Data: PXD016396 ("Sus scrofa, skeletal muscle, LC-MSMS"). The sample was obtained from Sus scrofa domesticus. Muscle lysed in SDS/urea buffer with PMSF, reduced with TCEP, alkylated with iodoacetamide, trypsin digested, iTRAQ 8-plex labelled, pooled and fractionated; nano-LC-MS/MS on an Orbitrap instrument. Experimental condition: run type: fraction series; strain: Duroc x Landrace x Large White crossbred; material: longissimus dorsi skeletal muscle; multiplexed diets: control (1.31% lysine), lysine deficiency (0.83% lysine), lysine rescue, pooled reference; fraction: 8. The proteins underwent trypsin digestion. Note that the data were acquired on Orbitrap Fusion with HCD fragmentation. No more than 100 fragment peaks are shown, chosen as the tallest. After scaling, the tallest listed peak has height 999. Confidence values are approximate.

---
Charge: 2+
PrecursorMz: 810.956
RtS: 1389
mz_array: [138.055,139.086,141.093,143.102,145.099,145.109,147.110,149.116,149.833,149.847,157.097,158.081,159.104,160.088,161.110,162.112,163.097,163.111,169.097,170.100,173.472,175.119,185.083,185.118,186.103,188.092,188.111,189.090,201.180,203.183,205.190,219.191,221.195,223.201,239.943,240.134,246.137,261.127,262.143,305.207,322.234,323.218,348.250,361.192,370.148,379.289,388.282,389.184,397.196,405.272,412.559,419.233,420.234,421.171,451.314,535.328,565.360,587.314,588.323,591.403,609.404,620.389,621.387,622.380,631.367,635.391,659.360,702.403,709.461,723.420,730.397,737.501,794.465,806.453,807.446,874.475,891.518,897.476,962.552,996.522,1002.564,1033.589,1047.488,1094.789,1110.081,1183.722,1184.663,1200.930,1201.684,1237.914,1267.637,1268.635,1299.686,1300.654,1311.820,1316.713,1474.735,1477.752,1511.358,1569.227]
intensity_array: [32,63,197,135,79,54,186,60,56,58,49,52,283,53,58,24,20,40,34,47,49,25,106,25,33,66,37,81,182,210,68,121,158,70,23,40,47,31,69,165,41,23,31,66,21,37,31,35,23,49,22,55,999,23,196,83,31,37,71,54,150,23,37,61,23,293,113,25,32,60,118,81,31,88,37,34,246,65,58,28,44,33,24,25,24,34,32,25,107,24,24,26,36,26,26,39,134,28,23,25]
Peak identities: 451.314 is y1 +K[iTRAQ8plex], 565.360 is y2 +N, 622.380 is y3 +G, 723.420 is y4 +T, 794.465 is y5 +A, 891.518 is y6 +P, 962.552 is y7 +A, 1033.589 is y8 +A, 1201.684 is y10 +PA, 420.234 is b1 +[iTRAQ8plex]-D, 588.323 is b3 +PA, 659.360 is b4 +A, 730.397 is b5 +A, 874.475 is y6-NH3, 1184.663 is y10-NH3, 631.367 is a4, 702.403 is a5, 240.134 is int. PAA
Best match: [iTRAQ8plex]-DPAAAPATGNK[iTRAQ8plex]
Probability: 99%
Chemical formula: C56[13C]14H117N19[15N]2O22; Monoisotopic mass: 1619.9092 Da; Explained intensity: 30%; Bond coverage: 9 of 10; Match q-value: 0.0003